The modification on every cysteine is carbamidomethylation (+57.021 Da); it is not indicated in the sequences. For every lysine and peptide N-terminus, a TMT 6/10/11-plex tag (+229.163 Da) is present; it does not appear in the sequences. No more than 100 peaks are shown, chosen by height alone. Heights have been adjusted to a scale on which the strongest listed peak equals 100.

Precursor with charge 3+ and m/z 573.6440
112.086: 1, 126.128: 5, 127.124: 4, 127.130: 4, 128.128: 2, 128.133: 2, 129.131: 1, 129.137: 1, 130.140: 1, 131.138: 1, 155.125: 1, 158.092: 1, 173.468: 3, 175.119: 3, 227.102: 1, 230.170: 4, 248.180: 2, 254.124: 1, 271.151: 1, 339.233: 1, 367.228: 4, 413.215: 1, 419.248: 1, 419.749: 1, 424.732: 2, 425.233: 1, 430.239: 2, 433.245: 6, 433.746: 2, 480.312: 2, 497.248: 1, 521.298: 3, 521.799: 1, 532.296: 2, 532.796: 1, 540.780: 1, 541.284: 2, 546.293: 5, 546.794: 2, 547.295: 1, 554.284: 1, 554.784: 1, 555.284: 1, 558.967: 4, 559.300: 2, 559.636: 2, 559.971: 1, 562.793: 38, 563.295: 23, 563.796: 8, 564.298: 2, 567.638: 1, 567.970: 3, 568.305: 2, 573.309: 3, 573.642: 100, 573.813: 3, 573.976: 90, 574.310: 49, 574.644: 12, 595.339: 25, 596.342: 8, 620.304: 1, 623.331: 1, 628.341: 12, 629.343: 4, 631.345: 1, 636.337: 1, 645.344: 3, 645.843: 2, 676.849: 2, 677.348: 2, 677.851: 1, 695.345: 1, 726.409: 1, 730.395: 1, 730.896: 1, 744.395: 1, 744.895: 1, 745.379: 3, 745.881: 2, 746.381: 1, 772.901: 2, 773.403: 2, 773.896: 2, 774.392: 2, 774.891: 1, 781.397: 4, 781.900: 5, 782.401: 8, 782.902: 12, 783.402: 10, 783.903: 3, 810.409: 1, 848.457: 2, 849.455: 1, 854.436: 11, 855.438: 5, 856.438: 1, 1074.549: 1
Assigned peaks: 175.119 is y1 +R, 430.239 is y4 +PTG, 628.341 is y6 +PT, 854.436 is y8 +PE, 562.793 is y10²⁺ +NR, 620.304 is y11²⁺ +D, 676.849 is y12²⁺ +I, 367.228 is b1 +H, 480.312 is b2 +I, 595.339 is b3 +D, 433.245 is b5²⁺ +NR, 546.293 is b7²⁺ +PE, 645.344 is b9²⁺ +PT, 744.395 is b11²⁺ +PT, 772.901 is b12²⁺ +G, 158.092 is y1-NH3, 413.215 is y4-NH3, 554.284 is y10-NH3²⁺, 848.457 is b5-NH3, 424.732 is b5-NH3²⁺, 1074.549 is b7-NH3, 636.337 is b9-H2O²⁺, 339.233 is a1, 567.638 is parent-H2O³⁺, 567.970 is parent-NH3³⁺, 573.642 is parent³⁺, 227.102 is PE internal, 271.151 is NR internal, 497.248 is NRPE internal, 112.086 is immonium R-NH3, 230.170 is tag ion, 126.128 is reporter ion, 127.124 is reporter ion, 127.130 is reporter ion, 128.128 is reporter ion, 128.133 is reporter ion, 129.131 is reporter ion, 129.137 is reporter ion, 130.140 is reporter ion, 131.138 is reporter ion, 425.233 is b5-NH3²⁺ isotope, 433.746 is b5²⁺ isotope, 546.794 is b7²⁺ isotope, 547.295 is b7²⁺ 2nd isotope, 554.784 is y10-NH3²⁺ isotope, 555.284 is y10-NH3²⁺ 2nd isotope, 563.295 is y10²⁺ isotope, 563.796 is y10²⁺ 2nd isotope, 564.298 is y10²⁺ 3rd isotope, 568.305 is parent-NH3³⁺ isotope, 573.976 is parent³⁺ isotope, 574.310 is parent³⁺ 2nd isotope, 574.644 is parent³⁺ 3rd isotope, 596.342 is b3 isotope, 629.343 is y6 isotope, 645.843 is b9²⁺ isotope, 677.348 is y12²⁺ isotope, 677.851 is y12²⁺ 2nd isotope, 744.895 is b11²⁺ isotope, 773.403 is b12²⁺ isotope, 849.455 is b5-NH3 isotope, 855.438 is y8 isotope, 856.438 is y8 2nd isotope
Potential peptides:
1. HIDNRPEPTPTGR	99%
Chemical formula: C70[13C]4H120N23[15N]O23 | Calculated monoisotopic mass: 1717.9063 Da | Precursor error: +2.3 ppm | Explained intensity: 84% | Bonds covered: 8 of 12 | Species: Chaetomium thermophilum | Observed mass: 1717.910 Da

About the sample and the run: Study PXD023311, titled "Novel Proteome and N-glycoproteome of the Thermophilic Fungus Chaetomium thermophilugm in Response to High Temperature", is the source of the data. The specimen is from Thermochaetoides thermophila. Sample details: strain: CGMCC 3.17990; material: mycelium; medium: CCM medium; time: 3 days growth; temperature: 30, 50 and 55 °C mixed in one TMT set; fraction: 13. Protease used: trypsin. The peptide ions were fragmented by HCD; the mass spectrometer was Q Exactive Plus.